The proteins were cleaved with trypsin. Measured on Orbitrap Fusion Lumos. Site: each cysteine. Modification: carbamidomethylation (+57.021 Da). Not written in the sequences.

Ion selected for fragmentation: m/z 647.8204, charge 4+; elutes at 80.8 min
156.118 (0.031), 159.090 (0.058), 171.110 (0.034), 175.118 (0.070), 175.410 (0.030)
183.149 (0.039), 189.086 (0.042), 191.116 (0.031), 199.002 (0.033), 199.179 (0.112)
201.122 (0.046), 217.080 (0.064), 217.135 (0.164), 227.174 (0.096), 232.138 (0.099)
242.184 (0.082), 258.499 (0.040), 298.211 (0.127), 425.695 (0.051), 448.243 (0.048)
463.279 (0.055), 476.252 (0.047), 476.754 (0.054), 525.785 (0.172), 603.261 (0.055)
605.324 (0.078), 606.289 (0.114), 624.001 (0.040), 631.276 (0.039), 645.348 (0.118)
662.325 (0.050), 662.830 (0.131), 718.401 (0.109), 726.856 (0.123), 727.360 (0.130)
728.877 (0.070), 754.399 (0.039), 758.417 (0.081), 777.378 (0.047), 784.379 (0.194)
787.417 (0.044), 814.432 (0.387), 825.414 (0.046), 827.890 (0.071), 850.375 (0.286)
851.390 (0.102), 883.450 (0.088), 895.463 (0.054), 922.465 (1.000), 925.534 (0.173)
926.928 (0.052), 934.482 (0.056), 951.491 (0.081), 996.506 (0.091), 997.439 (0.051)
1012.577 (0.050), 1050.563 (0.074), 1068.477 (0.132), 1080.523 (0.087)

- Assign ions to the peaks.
  175.118 [y(1) +R]; 814.432 [y(7)]; 951.491 [y(8) +H]; 476.252 [y(8)++]; 1080.523 [y(9) +E]; 606.289 [y(10)++ +M]; 662.830 [y(11)++ +L]; 726.856 [y(13)++ +GA]; 784.379 [y(14)++ +D]; 827.890 [y(15)++ +S]; 605.324 [b(5)]; 718.401 [b(6) +L]; 934.482 [b(8) +SE]; 926.928 [y(17)-H2O++]; 787.417 [b(7)-H2O]; 476.754 [y(8)++ isotope]; 727.360 [y(13)++ isotope]

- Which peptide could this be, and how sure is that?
  KSFELLSESDGALMEHPEVSQVR (99%)